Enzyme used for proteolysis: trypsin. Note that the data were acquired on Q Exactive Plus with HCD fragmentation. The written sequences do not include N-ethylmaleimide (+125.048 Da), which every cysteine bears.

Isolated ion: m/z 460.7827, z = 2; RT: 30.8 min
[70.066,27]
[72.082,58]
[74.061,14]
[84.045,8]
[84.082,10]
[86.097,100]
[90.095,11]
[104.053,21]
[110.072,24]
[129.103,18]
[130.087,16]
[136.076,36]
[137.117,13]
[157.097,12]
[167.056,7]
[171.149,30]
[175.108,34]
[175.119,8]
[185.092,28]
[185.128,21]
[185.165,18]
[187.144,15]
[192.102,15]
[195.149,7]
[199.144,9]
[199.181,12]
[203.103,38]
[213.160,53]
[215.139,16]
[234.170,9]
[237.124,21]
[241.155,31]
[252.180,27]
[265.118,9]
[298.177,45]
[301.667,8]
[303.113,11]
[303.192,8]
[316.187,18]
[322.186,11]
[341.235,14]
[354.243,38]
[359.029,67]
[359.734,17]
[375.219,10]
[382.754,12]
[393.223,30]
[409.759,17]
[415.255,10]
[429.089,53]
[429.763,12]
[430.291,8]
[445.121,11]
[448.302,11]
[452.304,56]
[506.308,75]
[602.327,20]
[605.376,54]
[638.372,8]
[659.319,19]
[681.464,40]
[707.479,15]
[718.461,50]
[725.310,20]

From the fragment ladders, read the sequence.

A precursor at m/z 460.7827 with charge 2+ means a neutral mass of 919.551 Da.

y-ion series, C-terminus onward, starting at 19.018 (water plus a proton):
y1 185.128: +166.110 = R(+10.01)
y2 322.186: +137.058 = H
y3 393.223: +71.037 = A
y4 506.308: +113.085 = L/I
y5 605.376: +99.068 = V
y6 718.461: +113.085 = L/I
Step from the last y ion to MH+: 202.10 = a gap that fits A + M, or T + T (order open)

b series, N-terminal residue first, counted from a proton (1.007):
b2 203.103: +202.096 = a gap that fits A + M, or T + T (order open)
b3 316.187: +113.084 = L/I
b4 415.255: +99.068 = V

Combined: {202.096}LVLAHR[Label:13C(6)15N(4)]. These steps give only the mass of each gap. Mass does not tell L from I, so L stands for either.

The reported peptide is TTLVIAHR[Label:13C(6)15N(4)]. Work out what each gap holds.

202.096 = TT (calculated 202.095)
The peptide's calculated mass is 919.548 Da.

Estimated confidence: 0.99
Marked peaks:
ion	m/z
immonium L/I	86.097
y4	506.308
immonium V	72.082
y5	605.376
internal-LV	213.160
y6	718.461
b3-H2O	298.177
b2	203.103
a2	175.108
y3	393.223
b2-H2O	185.092
immonium H	110.072
y1	185.128
internal-LV-CO	185.165
b3	316.187
y6^2	359.734
internal-TL	215.139
internal-TL-CO	187.144
a1	74.061
y2	322.186
b4	415.255
y5^2	303.192